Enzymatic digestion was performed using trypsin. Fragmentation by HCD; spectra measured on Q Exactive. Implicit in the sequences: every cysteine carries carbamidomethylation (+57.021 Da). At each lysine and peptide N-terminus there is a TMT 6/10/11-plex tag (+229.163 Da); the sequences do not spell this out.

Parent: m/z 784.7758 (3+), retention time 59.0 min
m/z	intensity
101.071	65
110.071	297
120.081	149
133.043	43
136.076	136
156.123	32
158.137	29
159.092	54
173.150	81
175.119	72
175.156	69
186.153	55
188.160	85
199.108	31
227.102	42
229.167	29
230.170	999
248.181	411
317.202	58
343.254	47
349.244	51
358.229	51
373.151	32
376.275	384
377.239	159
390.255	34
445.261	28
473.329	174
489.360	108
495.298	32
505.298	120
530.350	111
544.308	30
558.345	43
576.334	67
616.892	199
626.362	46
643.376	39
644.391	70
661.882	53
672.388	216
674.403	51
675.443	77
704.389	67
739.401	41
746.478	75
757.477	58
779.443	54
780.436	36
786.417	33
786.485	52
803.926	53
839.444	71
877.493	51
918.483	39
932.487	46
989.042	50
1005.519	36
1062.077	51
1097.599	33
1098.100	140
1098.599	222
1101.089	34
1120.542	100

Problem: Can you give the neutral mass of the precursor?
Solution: Neutral mass = 3 × (m/z − 1.00728) = 2351.306 Da.

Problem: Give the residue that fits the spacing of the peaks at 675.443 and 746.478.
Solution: Spacing 71.035 -> alanine (A), residue mass 71.037.

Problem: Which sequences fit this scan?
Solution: FQAQTAEDKEAWIK, firm, 99%

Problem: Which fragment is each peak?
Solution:
376.275 → y(1)
489.360 → y(2)
675.443 → y(3)
746.478 → y(4)
616.892 → y(6)^2
674.403 → y(7)^2
377.239 → b(1)
505.298 → b(2)
576.334 → b(3)
704.389 → b(4)
1005.519 → b(7)
1120.542 → b(8)
739.401 → b(9)^2
803.926 → b(10)^2
839.444 → b(11)^2
932.487 → b(12)^2
349.244 → a(1)
558.345 → int(KEA)
101.071 → Imm-Q
120.081 → Imm-F
159.092 → Imm-W
230.170 → tag ion

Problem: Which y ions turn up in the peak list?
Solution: y1, y2, y3, y4, y6 and y7.

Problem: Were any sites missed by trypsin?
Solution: Yes, 1: after K9.

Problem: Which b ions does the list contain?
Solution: b1, b2, b3, b4, b7, b8, b9, b10, b11 and b12.

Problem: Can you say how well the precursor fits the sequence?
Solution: Expected m/z 784.7771; deviation -1.6 ppm.